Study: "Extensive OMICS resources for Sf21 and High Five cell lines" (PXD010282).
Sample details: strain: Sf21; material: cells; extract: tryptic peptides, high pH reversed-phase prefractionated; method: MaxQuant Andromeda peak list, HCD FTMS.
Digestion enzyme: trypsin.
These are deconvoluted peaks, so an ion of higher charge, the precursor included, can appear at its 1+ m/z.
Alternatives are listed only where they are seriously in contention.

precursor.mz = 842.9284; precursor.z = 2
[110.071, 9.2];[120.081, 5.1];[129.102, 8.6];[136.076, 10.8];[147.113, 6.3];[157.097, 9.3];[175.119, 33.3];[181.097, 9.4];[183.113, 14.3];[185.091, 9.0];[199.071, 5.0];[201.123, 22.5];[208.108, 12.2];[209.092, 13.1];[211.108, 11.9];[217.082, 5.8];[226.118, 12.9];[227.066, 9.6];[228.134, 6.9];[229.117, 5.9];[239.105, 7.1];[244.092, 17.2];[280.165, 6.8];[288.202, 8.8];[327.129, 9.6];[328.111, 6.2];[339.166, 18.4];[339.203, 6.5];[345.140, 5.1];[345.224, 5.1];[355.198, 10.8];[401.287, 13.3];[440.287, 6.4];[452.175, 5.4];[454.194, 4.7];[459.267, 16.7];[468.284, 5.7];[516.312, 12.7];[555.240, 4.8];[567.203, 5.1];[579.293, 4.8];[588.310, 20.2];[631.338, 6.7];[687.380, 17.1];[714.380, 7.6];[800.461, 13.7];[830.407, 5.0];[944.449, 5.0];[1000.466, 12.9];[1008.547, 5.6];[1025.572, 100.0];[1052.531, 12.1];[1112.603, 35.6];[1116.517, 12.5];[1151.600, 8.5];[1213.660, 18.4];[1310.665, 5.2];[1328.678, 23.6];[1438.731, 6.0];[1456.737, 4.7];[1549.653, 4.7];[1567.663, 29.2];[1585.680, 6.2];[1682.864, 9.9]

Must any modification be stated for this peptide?
No, none to report.

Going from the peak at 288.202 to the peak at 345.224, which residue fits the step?
gap=57.022; residue=glycine (G); residue mass=57.021

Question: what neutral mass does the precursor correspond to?
1683.842 Da, obtained as 2 × (m/z − 1.00728).

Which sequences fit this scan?
1. EVQDTSPQLVENGLR, 0.99

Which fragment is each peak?
internal SP-CO (157.10), y1 (175.12), internal SP (185.09), internal DT-H2O (199.07), a2 (201.12), b2-H2O (211.11), internal DT (217.08), internal PQ (226.12), internal VQ (228.13), b2 (229.12), internal QD (244.09), y2 (288.20), internal QDT-H2O (327.13), b3-H2O (339.17), internal PQL (339.20), internal QDT (345.14), y3 (345.22), b4-H2O (454.19), y4 (459.27), b5-H2O (555.24), y5 (588.31), y6 (687.38), y7 (800.46), y9-NH3 (1008.55), y9 (1025.57), y10 (1112.60), y11 (1213.66), y12-H2O (1310.67), y12 (1328.68), y13-H2O (1438.73), y13 (1456.74)

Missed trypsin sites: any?
No site was missed.

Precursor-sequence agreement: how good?
Calculated m/z: 842.9287; error: -0.3 ppm.

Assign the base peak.
The signal at m/z 1025.572 is annotated y9: the last 9 residues (PQLVENGLR), charge 1+.